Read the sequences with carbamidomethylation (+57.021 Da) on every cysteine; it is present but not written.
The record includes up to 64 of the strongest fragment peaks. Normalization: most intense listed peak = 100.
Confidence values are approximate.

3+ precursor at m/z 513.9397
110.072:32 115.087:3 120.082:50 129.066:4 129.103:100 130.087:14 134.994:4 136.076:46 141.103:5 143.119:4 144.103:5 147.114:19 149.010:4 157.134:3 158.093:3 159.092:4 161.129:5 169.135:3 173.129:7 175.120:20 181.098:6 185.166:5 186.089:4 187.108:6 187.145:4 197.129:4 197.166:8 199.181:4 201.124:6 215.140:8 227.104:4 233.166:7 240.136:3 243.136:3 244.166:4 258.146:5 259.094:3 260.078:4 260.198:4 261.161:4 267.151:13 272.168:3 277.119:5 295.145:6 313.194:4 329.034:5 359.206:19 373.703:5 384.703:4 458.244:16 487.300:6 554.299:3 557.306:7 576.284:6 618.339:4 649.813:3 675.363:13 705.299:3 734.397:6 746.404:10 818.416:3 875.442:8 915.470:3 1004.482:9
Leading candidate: KIFFEEAGMKPSR, 99%
Modified residues: none | Chemical formula: C70H110N18O19S | Precursor mass error: +3.7 ppm | Share of listed intensity explained: 26% | Backbone bonds with an ion: 10 of 12 | Taxon: Kuenenia stuttgartiensis | Observed mass: 1538.797 Da | Stretches of unproven order: K1-I2, P11-S12
Fragment annotation:
110.072 32 n/a
115.087 3 n/a
120.082 50 imm. F
129.066 4 n/a
129.103 100 n/a
130.087 14 n/a
134.994 4 n/a
136.076 46 n/a
141.103 5 n/a
143.119 4 n/a
144.103 5 n/a
147.114 19 n/a
149.010 4 n/a
157.134 3 n/a
158.093 3 y1-NH3
159.092 4 n/a
161.129 5 n/a
169.135 3 n/a
173.129 7 n/a
175.120 20 y1
181.098 6 n/a
185.166 5 n/a
186.089 4 n/a
187.108 6 n/a
187.145 4 n/a
197.129 4 n/a
197.166 8 n/a
199.181 4 n/a
201.124 6 n/a
215.140 8 n/a
227.104 4 n/a
233.166 7 n/a
240.136 3 n/a
243.136 3 n/a
244.166 4 n/a
258.146 5 n/a
259.094 3 n/a
260.078 4 n/a
260.198 4 n/a
261.161 4 n/a
267.151 13 n/a
272.168 3 n/a
277.119 5 n/a
295.145 6 n/a
313.194 4 n/a
329.034 5 n/a
359.206 19 y3
373.703 5 y7^2
384.703 4 n/a
458.244 16 n/a
487.300 6 y4
554.299 3 n/a
557.306 7 n/a
576.284 6 y10^2
618.339 4 y5
649.813 3 y11^2
675.363 13 y6
705.299 3 n/a
734.397 6 n/a
746.404 10 y7
818.416 3 n/a
875.442 8 y8
915.470 3 n/a
1004.482 9 y9

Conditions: Species listed for the study: Candidatus Kuenenia stuttgartensis and Candidatus Brocadia sapporoensis. Sample conditions: material: enrichment culture biomass. The digesting enzyme was trypsin. MS/MS on Q Exactive, fragmentation by HCD.